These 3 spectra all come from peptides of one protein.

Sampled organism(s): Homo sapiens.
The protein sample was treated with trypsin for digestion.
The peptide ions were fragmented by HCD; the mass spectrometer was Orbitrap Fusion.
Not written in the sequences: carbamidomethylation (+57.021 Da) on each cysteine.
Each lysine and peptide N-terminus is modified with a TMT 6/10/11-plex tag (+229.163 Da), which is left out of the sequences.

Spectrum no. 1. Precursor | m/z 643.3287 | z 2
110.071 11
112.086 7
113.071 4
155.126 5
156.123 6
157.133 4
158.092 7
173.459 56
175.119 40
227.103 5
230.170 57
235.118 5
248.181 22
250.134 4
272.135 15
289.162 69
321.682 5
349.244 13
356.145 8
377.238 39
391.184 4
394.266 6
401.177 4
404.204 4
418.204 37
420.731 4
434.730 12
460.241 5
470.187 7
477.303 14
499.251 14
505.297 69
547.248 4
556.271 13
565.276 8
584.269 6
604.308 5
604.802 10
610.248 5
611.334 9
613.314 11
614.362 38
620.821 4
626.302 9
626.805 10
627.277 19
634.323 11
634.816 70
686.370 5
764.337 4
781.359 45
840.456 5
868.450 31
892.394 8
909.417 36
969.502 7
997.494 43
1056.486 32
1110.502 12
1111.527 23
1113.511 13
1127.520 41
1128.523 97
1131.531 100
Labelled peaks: y1 +R 175.119, y2 +N 289.162, y3 +E 418.204, y4 +E 547.248, y6 +HP 781.359, y6^2 391.184, y7 +Q 909.417, b1 +F 377.238, b2 +Q 505.297, b5 +HPE 868.450, b5^2 434.730, b6 +E 997.494, b6^2 499.251, b7 +N 1111.527, b7^2 556.271, y1-NH3 158.092, y2-NH3 272.135, y3-NH3 401.177, y5-NH3 627.277, y6-NH3 764.337, y7-NH3 892.394, a1 349.244, a2 477.303, a3 614.362, a5 840.456, a6 969.502, p-H2O^2 634.323, p-NH3^2 634.816, internal-PE 227.103, internal-HP 235.118, internal-PEE 356.145, internal-PEEN 470.187, immonium H 110.071, immonium R-NH3 112.086, whole tag 230.170
Rank 1: FQHPEENR
Confidence in the match: 0.99

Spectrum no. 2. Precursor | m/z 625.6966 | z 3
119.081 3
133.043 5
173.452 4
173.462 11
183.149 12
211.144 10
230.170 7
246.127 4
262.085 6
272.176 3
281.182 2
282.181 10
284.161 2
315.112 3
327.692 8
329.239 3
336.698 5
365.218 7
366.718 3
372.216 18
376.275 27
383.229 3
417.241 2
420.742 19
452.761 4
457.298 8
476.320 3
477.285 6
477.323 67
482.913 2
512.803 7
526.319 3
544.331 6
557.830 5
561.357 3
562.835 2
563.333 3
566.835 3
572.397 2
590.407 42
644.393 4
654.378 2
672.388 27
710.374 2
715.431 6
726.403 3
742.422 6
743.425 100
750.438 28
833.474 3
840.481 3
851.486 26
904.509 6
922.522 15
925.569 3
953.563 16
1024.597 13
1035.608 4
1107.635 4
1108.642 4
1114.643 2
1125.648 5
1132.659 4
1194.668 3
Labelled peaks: y1 +K 376.275, y2 +T 477.323, y3 +L 590.407, y4 +C 750.438, y5 +T 851.486, y6 +A 922.522, y7 +L 1035.608, y8 +P 1132.659, y8^2 566.835, b1 +V 329.239, b2 +Q 457.298, b3 +S 544.331, b4 +Q 672.388, b5 +A 743.425, b6 +P 840.481, b7 +L 953.563, b8 +A 1024.597, b9 +T 1125.648, y3-H2O 572.397, y4-H2O^2 366.718, y5-H2O 833.474, y5-H2O^2 417.241, y6-H2O 904.509, y6-H2O^2 452.761, y8-H2O 1114.643, y8-H2O^2 557.830, b3-H2O 526.319, b4-H2O 654.378, b5-NH3 726.403, b9-H2O 1107.635, a4 644.393, a5 715.431, a7 925.569, internal-PL-CO 183.149, internal-PL 211.144, internal-TC 262.085, internal-APL 282.181, internal-PLAT 383.229, immonium C(cam) 133.043, whole tag 230.170, b9-H2O+i 1108.642
Rank 1: VQSQAPLATCLTK
Confidence in the match: 0.99

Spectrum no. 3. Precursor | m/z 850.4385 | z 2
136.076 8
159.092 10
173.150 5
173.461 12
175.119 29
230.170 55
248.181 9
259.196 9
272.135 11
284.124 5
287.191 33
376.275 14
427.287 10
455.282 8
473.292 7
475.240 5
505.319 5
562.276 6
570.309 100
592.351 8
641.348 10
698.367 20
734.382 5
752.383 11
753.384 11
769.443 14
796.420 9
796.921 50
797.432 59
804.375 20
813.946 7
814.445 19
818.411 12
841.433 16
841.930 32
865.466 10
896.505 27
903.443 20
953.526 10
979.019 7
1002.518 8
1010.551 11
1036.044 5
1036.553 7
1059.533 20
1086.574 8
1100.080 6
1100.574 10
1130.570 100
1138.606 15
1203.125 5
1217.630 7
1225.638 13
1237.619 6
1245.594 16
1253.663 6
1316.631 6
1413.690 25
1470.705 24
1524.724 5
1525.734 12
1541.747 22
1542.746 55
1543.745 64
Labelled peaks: y1 +R 175.119, y3 +WN 475.240, y4 +S 562.276, y7 +GGQ 804.375, y8 +V 903.443, y9 +V 1002.518, y10 +G 1059.533, y11 +A 1130.570, y12 +D 1245.594, y13 +A 1316.631, y14 +P 1413.690, b1 +G 287.191, b3 +PA 455.282, b4 +D 570.309, b5 +A 641.348, b6 +G 698.367, b7 +V 797.432, b8 +V 896.505, b9 +G 953.526, b10 +G 1010.551, b11 +Q 1138.606, b12 +S 1225.638, y2-NH3 272.135, a1 259.196, a3 427.287, a7 769.443, p-H2O^2 841.433, p-NH3^2 841.930, internal-PAD 284.124, immonium W 159.092, whole tag 230.170
Rank 1: GPADAGVVGGQSWNR
Confidence in the match: 0.99

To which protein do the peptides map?
IQ domain-containing protein N (IQCN, Q9H0B3).

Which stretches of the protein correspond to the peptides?
FQHPEENR (173-180), VQSQAPLATCLTK (729-741), GPADAGVVGGQSWNR (873-887).

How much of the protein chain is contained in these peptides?
They account for 36 of the protein's 1180 residues (3%).